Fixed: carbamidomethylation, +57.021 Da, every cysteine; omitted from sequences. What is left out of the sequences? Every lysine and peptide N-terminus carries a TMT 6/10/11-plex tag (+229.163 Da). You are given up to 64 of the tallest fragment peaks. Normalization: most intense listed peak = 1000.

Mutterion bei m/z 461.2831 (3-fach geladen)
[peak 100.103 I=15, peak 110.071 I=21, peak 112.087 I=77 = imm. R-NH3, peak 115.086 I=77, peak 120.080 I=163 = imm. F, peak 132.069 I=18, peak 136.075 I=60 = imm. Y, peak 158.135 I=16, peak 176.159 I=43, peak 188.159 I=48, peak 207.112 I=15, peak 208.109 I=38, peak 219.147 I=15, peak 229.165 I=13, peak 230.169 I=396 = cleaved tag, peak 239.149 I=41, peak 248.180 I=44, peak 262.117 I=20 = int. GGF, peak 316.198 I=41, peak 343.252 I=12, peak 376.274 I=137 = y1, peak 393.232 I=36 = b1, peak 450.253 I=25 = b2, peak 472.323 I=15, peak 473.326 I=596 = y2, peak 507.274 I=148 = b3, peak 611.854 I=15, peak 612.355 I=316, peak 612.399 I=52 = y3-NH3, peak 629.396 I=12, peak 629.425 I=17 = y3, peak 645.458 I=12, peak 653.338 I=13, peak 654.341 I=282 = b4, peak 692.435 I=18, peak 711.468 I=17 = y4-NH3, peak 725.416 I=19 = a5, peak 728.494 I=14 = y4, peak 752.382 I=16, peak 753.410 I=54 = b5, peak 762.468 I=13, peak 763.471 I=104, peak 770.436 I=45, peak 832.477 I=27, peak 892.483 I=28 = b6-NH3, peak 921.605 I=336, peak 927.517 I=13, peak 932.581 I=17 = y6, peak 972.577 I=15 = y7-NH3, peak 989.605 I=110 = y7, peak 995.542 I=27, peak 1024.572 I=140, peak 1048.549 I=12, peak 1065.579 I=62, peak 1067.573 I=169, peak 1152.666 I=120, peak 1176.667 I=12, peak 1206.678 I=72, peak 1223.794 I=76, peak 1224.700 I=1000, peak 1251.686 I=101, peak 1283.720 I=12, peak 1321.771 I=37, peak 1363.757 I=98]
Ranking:
1. YGGFVRPK 99%
Mods: only the fixed ones
Chemical formula: C60[13C]8H106N14[15N]2O14
Precursor error: -0.6 ppm
Matched intensity: 41%
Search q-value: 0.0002
From protein: CAP-Gly domain-containing protein (NEMVEDRAFT_v1g186704, A7S7S7)
Position in protein: 219-226
Neutral mass: 1380.827 Da

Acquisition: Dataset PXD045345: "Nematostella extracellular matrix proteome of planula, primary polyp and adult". This sample is of Nematostella vectensis origin. Sample conditions: material: decellularized mesoglea (extracellular matrix). Proteolysis: trypsin. Acquisition instrument: Q Exactive.